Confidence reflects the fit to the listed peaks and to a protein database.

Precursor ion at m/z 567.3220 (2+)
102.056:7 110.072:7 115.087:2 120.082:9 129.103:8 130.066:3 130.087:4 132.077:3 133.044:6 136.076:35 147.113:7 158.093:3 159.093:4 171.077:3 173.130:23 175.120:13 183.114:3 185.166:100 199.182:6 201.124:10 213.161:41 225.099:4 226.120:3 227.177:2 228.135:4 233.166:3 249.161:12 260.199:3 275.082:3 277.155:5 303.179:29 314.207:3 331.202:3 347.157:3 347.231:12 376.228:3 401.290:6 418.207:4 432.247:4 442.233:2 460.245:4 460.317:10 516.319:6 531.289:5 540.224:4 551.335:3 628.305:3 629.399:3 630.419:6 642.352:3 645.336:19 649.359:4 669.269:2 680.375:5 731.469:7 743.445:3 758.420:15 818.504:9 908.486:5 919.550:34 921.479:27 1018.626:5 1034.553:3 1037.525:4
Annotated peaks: y1+ +R at 175.12; y2+ +Q at 303.18; y3+ +D at 418.21; y4+ +L at 531.29; y5+ +N at 645.34; y6+ +L at 758.42; y7+ +Y at 921.48; b2+ +VL at 213.16; b3+ +Y at 376.23; y1-NH3+ at 158.09; y5-NH3+ at 628.31; a2+ at 185.17; LN internal at 228.14; LY-CO internal at 249.16; LY internal at 277.16; immonium Y at 136.08
Candidate: VLYLNLDQR
Certainty: firm
Modifications: none
Molecular formula: C51H84N14O15
Calculated monoisotopic mass: 1132.6241 Da
Precursor error: +4.7 ppm
Share of listed intensity explained: 53%
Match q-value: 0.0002
Protein match: Mitochondrial 54S ribosomal protein YmL11 (CAALFM_C404820CA, Q5A693)
Species: Candida albicans
Measured neutral mass: 1132.629 Da
Residues the ladder does not order: V1-L2
Further peaks fit a co-eluting peptide: IVTSTGILSLK (2+, m/z 566.36): y1+ at 147.11; y2+ at 260.20; b3+ at 314.21; y3+ at 347.23; y4+ at 460.32; y6+ at 630.42; y7+ at 731.47; y8+ at 818.50; y9+ at 919.55; y10+ at 1018.63

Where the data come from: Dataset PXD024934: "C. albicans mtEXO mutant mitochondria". The origin of the sample is Candida albicans. Experimental condition: material: isolated mitochondria; extract: FASP trypsin digest. Peptides were produced with trypsin as the protease. Fragmentation was carried out by HCD, with LTQ Orbitrap Elite as the instrument.